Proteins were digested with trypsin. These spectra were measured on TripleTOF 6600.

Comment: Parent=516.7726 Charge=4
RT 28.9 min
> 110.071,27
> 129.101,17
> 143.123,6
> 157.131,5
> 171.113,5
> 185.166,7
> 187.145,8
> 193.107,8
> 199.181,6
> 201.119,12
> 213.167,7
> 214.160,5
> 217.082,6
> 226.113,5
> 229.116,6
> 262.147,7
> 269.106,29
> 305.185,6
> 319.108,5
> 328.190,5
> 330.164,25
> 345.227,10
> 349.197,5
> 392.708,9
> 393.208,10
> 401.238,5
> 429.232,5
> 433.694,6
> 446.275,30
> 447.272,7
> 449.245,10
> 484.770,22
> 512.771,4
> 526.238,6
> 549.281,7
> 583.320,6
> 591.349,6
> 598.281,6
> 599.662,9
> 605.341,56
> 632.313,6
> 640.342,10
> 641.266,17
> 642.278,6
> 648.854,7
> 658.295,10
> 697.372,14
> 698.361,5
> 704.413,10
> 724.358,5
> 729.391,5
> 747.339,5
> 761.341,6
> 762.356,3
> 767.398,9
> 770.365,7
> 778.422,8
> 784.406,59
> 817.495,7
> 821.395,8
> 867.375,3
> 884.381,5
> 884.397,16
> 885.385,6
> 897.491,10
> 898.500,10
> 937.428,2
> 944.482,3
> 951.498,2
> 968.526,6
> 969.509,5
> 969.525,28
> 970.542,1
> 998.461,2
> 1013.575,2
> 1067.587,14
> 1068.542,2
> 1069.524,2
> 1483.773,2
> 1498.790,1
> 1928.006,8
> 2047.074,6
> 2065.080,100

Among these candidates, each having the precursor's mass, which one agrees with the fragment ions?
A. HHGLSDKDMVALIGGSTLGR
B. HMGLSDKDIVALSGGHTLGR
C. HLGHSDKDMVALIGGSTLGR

Candidate B. Matched b and y ions by option: 2 for A, 18 for B and 2 for C.

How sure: 99%
Ions assigned:
110.07  imm. H
269.11  b2+
345.23  y3+
349.20  y7++
392.71  y8++
433.69  b8-H2O++
446.28  y4+
449.25  y9++
484.77  y10++
526.24  b5+
583.32  y5+
632.31  b12-NH3++
640.34  y6+
641.27  b6+
697.37  y7+
784.41  y8+
867.38  b8-NH3+
884.40  b8+
897.49  y9+
898.50  y18++
951.50  y10-NH3+
968.53  y10+
1067.59  y11+
Further peaks fit a co-eluting peptide: TDLVPAYVR, 2+, precursor 517.29. Ions: b2+ 217.08, b3+ 330.16, b4+ 429.23, y5+ 605.34, y6+ 704.41, y7+ 817.50